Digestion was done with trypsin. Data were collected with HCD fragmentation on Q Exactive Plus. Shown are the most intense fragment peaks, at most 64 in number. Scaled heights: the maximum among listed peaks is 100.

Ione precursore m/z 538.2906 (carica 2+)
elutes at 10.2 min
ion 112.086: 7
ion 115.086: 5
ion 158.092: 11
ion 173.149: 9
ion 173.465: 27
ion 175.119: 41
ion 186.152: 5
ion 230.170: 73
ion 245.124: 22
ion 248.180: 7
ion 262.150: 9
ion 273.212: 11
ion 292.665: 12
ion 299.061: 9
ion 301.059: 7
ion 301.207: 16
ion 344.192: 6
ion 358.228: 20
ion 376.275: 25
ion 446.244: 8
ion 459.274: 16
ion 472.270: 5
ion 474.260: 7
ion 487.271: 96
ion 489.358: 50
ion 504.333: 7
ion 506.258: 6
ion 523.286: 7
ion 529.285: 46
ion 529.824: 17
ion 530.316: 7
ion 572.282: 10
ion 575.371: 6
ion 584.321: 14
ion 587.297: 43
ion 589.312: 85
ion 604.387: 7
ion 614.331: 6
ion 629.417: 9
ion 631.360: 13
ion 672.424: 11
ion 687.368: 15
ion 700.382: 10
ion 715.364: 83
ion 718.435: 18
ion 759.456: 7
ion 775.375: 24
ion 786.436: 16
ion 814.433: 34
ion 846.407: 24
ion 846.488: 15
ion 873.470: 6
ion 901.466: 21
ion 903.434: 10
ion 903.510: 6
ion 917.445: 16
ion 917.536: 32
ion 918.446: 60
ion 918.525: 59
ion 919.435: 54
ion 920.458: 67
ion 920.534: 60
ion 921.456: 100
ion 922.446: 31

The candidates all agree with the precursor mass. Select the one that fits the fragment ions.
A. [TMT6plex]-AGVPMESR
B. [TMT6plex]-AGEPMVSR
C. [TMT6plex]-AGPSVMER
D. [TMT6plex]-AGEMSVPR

Best fit: B

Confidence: near certain, 99%
Annotated peaks: 175.119 y1, 262.150 y2, 589.312 y5, 775.375 y7, 301.207 b1, 358.228 b2, 487.271 b3, 584.321 b4, 715.364 b5, 814.433 b6, 901.466 b7, 158.092 y1-NH3, 245.124 y2-NH3, 344.192 y3-NH3, 572.282 y5-NH3, 273.212 a1, 459.274 a3, 687.368 a5, 786.436 a6, 873.470 a7, 529.285 p-H2O 2+, 112.086 immonium R-NH3, 230.170 tag ion